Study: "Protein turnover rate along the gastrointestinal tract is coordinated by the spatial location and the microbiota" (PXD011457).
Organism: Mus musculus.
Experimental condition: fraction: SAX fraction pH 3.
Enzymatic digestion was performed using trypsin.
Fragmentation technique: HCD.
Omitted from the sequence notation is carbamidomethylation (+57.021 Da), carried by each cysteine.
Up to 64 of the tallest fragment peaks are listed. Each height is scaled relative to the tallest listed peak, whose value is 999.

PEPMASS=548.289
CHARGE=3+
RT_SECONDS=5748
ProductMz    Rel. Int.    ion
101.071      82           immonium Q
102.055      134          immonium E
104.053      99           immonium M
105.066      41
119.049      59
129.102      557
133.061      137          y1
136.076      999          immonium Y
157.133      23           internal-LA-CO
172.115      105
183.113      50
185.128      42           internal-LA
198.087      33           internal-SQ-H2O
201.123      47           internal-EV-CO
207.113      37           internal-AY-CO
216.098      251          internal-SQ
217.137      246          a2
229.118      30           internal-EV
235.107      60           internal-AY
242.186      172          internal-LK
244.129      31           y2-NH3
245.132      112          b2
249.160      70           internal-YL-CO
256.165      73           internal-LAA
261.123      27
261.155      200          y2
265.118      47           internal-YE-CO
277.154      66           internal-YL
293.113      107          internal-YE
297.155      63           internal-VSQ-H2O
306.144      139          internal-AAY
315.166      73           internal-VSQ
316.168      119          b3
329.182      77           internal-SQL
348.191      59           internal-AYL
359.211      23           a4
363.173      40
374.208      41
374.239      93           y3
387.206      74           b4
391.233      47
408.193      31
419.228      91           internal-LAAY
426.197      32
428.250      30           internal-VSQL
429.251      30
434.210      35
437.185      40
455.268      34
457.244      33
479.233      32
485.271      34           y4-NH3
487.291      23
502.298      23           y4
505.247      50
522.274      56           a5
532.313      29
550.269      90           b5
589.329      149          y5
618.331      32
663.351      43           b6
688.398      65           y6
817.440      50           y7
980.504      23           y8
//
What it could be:
1) MLAAYLYEVSQLKN	confident, 99%
PTMs: none; Calculated mass: 1641.8436 Da; Matched intensity: 77%; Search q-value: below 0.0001; Protein match: Cytosolic non-specific dipeptidase (Cndp2, Q9D1A2); Organism: Mus musculus; Order taken from the database: M1-L2